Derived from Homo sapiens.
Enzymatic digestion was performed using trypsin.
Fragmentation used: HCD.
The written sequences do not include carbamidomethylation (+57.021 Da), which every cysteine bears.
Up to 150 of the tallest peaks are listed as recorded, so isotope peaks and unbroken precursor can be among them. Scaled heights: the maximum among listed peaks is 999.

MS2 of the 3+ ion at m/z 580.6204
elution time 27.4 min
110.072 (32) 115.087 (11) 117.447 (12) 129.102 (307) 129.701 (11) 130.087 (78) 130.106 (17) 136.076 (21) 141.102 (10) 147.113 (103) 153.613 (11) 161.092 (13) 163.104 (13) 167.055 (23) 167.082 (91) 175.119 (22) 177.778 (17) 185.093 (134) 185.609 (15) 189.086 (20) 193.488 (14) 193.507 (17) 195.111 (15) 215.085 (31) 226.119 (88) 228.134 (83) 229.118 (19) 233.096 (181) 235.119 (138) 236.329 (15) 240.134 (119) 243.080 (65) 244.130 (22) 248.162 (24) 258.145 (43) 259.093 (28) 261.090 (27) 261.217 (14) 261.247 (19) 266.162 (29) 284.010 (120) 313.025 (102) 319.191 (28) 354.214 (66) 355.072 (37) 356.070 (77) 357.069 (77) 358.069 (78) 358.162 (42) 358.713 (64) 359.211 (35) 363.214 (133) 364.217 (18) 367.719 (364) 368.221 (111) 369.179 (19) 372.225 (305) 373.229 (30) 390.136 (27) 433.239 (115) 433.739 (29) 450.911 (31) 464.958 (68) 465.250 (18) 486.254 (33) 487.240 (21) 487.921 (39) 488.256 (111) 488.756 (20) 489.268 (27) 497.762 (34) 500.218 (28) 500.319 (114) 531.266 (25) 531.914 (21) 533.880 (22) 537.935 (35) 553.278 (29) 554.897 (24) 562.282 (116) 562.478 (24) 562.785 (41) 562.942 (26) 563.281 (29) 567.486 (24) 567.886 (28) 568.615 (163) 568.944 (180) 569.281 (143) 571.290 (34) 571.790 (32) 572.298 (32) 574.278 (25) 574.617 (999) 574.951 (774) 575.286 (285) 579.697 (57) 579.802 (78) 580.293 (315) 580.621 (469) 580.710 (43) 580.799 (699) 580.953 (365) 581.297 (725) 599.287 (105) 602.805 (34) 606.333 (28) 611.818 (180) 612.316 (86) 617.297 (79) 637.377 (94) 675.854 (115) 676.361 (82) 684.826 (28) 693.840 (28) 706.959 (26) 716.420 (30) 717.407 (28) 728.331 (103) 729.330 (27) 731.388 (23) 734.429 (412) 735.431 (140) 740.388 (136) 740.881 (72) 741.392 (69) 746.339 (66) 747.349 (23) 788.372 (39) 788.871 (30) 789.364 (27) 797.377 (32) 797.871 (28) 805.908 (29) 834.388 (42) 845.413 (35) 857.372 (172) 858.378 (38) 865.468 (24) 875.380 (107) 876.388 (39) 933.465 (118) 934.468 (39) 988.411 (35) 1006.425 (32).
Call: EMEKVEEMPHKPQK
Posterior probability: 99%
Next best: -
Modified residues: none
Organism: Homo sapiens
Ions assigned: imm(H) at 110.072 | y1-H2O at 129.102 | y1-NH3 at 130.087 | y1-H2O 13C at 130.106 | y1 at 147.113 | internal PQ at 226.119 | internal VE at 229.118 | a2 at 233.096 | internal PH at 235.119 | b2-H2O at 243.080 | y2-NH3 at 258.145 | internal EE at 259.093 | b2 at 261.090 | internal HK at 266.162 | y5 2+ at 319.191 | y3-H2O at 354.214 | internal VEE at 358.162 | internal PHK at 363.214 | internal PHK 13C at 364.217 | y6 2+ at 367.719 | y6 2+ 13C at 368.221 | y3 at 372.225 | y3 13C at 373.229 | b3 at 390.136 | y7 2+ at 433.239 | y7 2+ 13C at 433.739 | y11 3+ at 450.911 | internal EKVE at 486.254 | internal MEKV at 488.256 | y8 2+ at 497.762 | b4-H2O at 500.218 | y4 at 500.319 | y9-H2O 2+ at 553.278 | y9 2+ at 562.282 | y9 2+ 13C at 562.785 | y9 2+ 13C2 at 563.281 | precursor-H2O 3+ at 574.617 | precursor-H2O 3+ 13C at 574.951 | precursor-H2O 3+ 13C2 at 575.286 | precursor 3+ at 580.621 | precursor 3+ 13C at 580.953 | b5-H2O at 599.287 | y10-H2O 2+ at 602.805 | y10 2+ at 611.818 | y10 2+ 13C at 612.316 | b5 at 617.297 | y5 at 637.377 | y11 2+ at 675.854 | y11 2+ 13C at 676.361 | b11 2+ at 684.826 | y6-NH3 at 717.407 | b6-H2O at 728.331 | b6-H2O 13C at 729.330 | y12-H2O 2+ at 731.388 | y6 at 734.429 | y6 13C at 735.431 | y12 2+ at 740.388 | b6 at 746.339 | b6 13C at 747.349 | b13-H2O 2+ at 788.372 | b13-H2O 2+ 13C at 788.871 | b13 2+ at 797.377 | b13 2+ 13C at 797.871 | y13 2+ at 805.908 | b7-H2O at 857.372 | b7-H2O 13C at 858.378 | y7 at 865.468 | b7 at 875.380 | b7 13C at 876.388 | b8-H2O at 988.411 | b8 at 1006.425